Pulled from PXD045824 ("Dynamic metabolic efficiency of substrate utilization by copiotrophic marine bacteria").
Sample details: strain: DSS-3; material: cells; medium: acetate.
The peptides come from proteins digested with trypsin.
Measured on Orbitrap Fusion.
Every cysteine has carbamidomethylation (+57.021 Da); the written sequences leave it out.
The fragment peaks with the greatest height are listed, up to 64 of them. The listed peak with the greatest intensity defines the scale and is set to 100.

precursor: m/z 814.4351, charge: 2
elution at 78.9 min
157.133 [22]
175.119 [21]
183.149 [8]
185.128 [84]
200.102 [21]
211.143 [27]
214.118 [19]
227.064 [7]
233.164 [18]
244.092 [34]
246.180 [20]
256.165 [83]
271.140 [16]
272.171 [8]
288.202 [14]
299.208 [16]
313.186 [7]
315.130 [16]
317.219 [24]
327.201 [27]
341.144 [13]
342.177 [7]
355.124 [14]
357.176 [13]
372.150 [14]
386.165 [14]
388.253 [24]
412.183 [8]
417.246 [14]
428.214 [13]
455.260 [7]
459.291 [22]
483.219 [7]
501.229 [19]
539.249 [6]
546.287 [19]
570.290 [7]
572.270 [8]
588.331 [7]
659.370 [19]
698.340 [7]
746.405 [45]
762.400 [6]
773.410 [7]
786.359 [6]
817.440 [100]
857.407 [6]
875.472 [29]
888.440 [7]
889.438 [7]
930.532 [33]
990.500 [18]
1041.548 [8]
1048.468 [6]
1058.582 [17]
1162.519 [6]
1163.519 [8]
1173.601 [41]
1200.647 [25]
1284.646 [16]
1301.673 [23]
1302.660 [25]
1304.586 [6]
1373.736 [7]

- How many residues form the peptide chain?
  The peptide is 17 residues long.

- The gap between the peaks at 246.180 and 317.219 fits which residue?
  A difference of 71.039 is observed; it matches alanine (A), residue mass 71.037.

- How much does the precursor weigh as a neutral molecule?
  Using (m/z − 1.00728) × 2, the mass is 1626.856 Da.

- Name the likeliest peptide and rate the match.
  LAAAQDQIASAEAAAVK (high, 99%)

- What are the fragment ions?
  157.133 = a2, 185.128 = b2, 200.102 = internal AQ, 214.118 = internal AAA, 244.092 = internal QD, 246.180 = y2, 256.165 = b3, 271.140 = internal AAQ, 299.208 = y3-H2O, 313.186 = internal QIA, 315.130 = internal AQD, 317.219 = y3, 327.201 = b4, 342.177 = internal AAAQ, 357.176 = internal DQI, 372.150 = internal QDQ, 386.165 = internal AAQD, 388.253 = y4, 428.214 = internal DQIA, 455.260 = b5, 459.291 = y5, 570.290 = b6, 588.331 = y6, 659.370 = y7, 698.340 = b7, 746.405 = y8, 817.440 = y9, 930.532 = y10, 1041.548 = y11-NH3, 1058.582 = y11, 1173.601 = y12, 1284.646 = y13-NH3, 1301.673 = y13

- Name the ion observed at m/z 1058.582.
  The peak at m/z 1058.582 belongs to y11, i.e. the last 11 residues (QIASAEAAAVK), charge 1+.

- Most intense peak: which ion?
  The ion y9 gives the peak at m/z 817.440; it corresponds to the last 9 residues (ASAEAAAVK), charge 1+.

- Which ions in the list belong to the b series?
  b2, b3, b4, b5, b6 and b7.

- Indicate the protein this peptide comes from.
  ATP synthase subunit b (atpF, Q5LNH2, Ruegeria pomeroyi), residues 131 to 147.